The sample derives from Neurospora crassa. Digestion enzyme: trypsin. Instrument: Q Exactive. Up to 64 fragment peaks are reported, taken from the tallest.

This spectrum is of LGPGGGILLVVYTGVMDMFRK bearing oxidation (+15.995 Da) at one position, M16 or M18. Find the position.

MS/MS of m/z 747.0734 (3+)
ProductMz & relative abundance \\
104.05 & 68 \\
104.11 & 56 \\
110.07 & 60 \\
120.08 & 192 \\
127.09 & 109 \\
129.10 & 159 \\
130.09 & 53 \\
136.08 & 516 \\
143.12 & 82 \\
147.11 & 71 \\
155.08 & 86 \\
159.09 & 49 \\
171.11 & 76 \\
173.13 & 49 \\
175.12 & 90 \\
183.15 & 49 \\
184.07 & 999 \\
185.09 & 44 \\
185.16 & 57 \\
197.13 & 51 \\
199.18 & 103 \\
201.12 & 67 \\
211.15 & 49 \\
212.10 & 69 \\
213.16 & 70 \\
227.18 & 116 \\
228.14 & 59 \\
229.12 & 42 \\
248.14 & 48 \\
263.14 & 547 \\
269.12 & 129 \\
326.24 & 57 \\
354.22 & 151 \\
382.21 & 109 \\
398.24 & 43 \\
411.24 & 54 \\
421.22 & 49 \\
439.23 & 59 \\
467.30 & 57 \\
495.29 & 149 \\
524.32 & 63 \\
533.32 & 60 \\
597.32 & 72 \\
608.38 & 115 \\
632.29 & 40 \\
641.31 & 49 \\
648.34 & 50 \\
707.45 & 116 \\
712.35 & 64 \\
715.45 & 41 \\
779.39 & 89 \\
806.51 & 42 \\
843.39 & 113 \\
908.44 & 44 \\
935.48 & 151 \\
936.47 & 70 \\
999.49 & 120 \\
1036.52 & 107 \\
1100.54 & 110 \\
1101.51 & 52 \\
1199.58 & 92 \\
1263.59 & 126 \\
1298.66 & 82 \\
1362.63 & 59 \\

The modification is on M18: LGPGGGILLVVYTGVMDM[Oxidation]FRK. The observation of y4 at 597.32 and y5 at 712.35 is consistent with M18 and inconsistent with M16.

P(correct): 99%
Assignments:
m/z 147.11: y1
m/z 597.32: y4
m/z 712.35: y5
m/z 843.39: y6
m/z 999.49: y8
m/z 1100.54: y9
m/z 1263.59: y10
m/z 632.29: y10++
m/z 171.11: b2
m/z 382.21: b5
m/z 439.23: b6
m/z 129.10: y1-H2O
m/z 130.09: y1-NH3
m/z 935.48: y8-CH4SO
m/z 1036.52: y9-CH4SO
m/z 1298.66: y11-CH4SO
m/z 779.39: y13-NH3++
m/z 421.22: b6-H2O
m/z 143.12: a2
m/z 354.22: a5
m/z 411.24: a6
m/z 212.10: int(GPG)
m/z 228.14: int(GGI)
m/z 269.12: int(GPGG)
m/z 326.24: int(LLV)
m/z 495.29: int(PGGGIL)
m/z 104.05: immonium M
m/z 120.08: immonium F
m/z 136.08: immonium Y